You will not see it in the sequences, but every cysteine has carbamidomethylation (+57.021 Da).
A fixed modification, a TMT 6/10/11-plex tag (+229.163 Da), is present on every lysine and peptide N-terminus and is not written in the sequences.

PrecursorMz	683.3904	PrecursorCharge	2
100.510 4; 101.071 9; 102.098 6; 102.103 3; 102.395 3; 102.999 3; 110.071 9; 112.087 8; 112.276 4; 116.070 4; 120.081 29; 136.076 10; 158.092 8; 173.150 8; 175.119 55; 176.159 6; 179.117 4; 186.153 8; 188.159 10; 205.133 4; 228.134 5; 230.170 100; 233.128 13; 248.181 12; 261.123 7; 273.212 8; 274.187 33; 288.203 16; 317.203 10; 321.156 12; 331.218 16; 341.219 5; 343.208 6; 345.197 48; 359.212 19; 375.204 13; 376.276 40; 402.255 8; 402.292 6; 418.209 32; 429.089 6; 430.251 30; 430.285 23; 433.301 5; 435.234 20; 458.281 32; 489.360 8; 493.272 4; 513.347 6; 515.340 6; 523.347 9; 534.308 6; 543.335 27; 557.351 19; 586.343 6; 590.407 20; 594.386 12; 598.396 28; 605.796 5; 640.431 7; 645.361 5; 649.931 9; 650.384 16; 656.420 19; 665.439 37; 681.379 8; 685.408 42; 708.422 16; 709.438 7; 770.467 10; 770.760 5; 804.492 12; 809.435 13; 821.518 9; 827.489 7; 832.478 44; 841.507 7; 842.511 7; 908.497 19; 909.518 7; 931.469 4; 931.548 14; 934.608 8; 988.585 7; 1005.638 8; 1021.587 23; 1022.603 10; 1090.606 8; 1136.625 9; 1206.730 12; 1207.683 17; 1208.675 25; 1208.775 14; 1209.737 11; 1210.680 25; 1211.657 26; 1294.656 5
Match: DIVQFVPYR (confident)
Modifications: only the fixed ones | Chemical formula: C62[13C]4H101N14[15N]O16 | Calculated monoisotopic mass: 1364.7655 Da | Explained intensity: 43% | Bonds covered: 7 of 8 | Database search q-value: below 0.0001 | Organism: Rattus norvegicus | Observed mass: 1364.766 Da | Order not shown by the fragments: P7-Y8
Fragment assignments:
Imm-Q	101.07
Imm-R-NH3	112.09
Imm-F	120.08
Imm-Y	136.08
y1-NH3	158.09
y1	175.12
whole tag	230.17
a1	317.20
y2-NH3	321.16
int. IVQ	341.22
b1	345.20
int. VQF	375.20
y3-NH3	418.21
a2	430.29
y3	435.23
b2	458.28
y4	534.31
b3	557.35
y5	681.38
b4	685.41
y6	809.44
b5	832.48
y7	908.50
b6	931.55
y8	1021.59

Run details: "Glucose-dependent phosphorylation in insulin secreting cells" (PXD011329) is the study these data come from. The sample material stems from Rattus norvegicus. Proteins were digested with trypsin. The spectra were recorded on LTQ Orbitrap Elite.